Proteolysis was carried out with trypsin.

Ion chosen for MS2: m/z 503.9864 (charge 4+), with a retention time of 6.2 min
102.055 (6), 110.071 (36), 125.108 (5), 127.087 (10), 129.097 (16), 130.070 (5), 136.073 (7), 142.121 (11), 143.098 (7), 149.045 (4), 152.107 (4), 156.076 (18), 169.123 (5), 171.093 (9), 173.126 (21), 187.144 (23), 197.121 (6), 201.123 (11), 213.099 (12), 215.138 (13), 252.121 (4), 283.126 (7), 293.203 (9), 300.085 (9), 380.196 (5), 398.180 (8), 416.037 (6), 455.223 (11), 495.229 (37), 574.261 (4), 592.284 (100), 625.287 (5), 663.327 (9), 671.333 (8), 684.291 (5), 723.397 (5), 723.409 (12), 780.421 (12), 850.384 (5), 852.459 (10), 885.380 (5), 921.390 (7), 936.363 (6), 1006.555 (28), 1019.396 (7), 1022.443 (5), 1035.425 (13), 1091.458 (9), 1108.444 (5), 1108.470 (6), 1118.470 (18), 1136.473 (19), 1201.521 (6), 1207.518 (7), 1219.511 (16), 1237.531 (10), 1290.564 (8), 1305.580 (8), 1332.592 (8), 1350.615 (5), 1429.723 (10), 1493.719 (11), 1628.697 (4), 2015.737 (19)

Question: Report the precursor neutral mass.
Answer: Computed: 2011.916 Da. Method: (m/z − 1.00728) × 4.

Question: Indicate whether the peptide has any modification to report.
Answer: The answer is no.

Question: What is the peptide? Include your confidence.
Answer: LTVASHEEMHNTAPPGQGH (very strong, 99%)

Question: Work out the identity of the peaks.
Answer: 156.076 is y1, 213.099 is y2, 398.180 is y4, 495.229 is y5, 592.284 is y6, 663.327 is y7, 1628.697 is y15, 215.138 is b2, 625.287 is b11^2, 1350.615 is b12, 1332.592 is b12-H2O, 187.144 is a2, 380.196 is int. PPGQ, 102.055 is immonium E, 110.071 is immonium H

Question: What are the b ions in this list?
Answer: b2, b11 and b12.